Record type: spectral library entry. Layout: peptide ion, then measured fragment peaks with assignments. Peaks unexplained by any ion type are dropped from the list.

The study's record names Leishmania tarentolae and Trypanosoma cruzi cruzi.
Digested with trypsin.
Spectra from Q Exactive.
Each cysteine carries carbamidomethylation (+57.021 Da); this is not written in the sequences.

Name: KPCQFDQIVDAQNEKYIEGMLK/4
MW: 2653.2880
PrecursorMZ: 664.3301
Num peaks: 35
187.072 7 internal DA
215.102 12 internal VD
226.155 14 b2
244.092 11 internal DQ
260.197 15 y2
263.102 11 internal FD
286.140 6 internal VDA
289.097 8 internal CQ
315.129 5 internal DAQ
380.158 9 b6-NH3^2
388.673 14 b6^2
414.195 8 internal VDAQ
448.258 20 y4
452.702 8 b7^2
497.218 10 b4-NH3
514.244 23 b4
577.300 23 y5
633.315 7 a5
661.311 21 b5
668.338 12 y11-NH3^2
690.386 11 y6
712.365 42 y12^2
712.869 52 y12^2 13C
761.370 20 y13-NH3^2
769.880 85 y13^2
776.339 44 b6
810.904 7 y14-NH3^2
819.416 93 y14^2
853.448 25 y7
875.954 17 y15^2
887.368 13 b7-NH3
904.395 100 b7
981.537 14 y8
1017.480 28 b8
1224.628 18 y10
P(correct): 99%